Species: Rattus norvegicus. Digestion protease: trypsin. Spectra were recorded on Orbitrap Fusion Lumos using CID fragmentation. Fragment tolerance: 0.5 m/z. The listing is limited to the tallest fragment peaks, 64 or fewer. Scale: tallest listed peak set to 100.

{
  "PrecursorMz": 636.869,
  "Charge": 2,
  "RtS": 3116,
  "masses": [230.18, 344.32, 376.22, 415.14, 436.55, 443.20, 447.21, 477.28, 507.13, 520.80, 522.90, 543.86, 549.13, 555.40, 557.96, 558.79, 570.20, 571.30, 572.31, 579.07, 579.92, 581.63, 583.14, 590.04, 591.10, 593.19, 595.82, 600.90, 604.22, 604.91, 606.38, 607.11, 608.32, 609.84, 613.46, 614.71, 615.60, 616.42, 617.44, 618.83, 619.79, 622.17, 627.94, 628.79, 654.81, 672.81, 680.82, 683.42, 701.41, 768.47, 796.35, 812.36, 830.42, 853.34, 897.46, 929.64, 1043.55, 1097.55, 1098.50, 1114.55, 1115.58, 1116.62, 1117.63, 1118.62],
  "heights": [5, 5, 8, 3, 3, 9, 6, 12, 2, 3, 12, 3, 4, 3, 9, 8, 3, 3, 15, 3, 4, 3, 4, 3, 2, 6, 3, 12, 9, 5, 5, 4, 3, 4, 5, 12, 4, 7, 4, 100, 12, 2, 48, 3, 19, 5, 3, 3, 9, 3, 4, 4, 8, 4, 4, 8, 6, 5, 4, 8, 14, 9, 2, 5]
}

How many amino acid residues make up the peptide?
The peptide is 7 residues long.

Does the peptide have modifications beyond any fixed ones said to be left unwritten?
Yes, this peptide carries a TMT 6/10/11-plex tag on the N-terminus and a TMT 6/10/11-plex tag on K7.

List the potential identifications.
(+229.16)-NVESHTK(+229.16) (confidence 99%)

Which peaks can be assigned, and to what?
{"376.22": "y1", "477.28": "y2", "701.41": "y4", "830.42": "y5", "929.64": "y6", "344.32": "b1", "443.20": "b2", "572.31": "b3", "796.35": "b5", "897.46": "b6", "683.42": "y4-H2O", "812.36": "y5-H2O", "555.40": "b3-NH3", "627.94": "parent-H2O++"}